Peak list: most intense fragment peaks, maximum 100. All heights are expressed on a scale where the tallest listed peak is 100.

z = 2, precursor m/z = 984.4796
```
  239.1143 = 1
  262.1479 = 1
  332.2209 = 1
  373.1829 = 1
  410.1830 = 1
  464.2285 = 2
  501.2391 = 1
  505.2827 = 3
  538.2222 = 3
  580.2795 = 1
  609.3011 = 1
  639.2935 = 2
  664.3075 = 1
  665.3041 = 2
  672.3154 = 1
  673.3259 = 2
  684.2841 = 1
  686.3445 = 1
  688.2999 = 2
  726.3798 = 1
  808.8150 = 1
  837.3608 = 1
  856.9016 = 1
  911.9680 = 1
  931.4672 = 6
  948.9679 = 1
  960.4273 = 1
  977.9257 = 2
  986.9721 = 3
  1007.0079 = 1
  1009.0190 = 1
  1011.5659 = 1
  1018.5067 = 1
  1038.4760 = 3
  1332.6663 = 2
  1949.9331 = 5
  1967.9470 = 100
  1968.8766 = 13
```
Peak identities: 262.1479 y2 +SR; 464.2285 y4 +AM; 664.3075 y6 +AE; 931.4672 y9 +PGI; 1018.5067 y10 +S; 538.2222 b5; 837.3608 b8 +VAE; 501.2391 y10-NH3++; 239.1143 a2; 1967.9470 precursor
Proposed peptide: HEAAEVAELSPGIAEAMSR
Match confidence: 0.90
Modifications: none
Molecular formula: C82H134N24O30S
Precursor error: +1.4 ppm
Matched intensity: 67%
Observed mass: 1966.945 Da
Order taken from the database: H1-E5, V6-E8, P11-I13, A14-E15, A16-M17, S18-R19

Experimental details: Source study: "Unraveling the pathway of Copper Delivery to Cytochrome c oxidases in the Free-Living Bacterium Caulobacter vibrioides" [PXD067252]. Origin (species): Caulobacter vibrioides NA1000. The sample: strain: NA1000; material: whole cells. Digestion enzyme: trypsin. For these measurements the instrument was timsTOF Pro.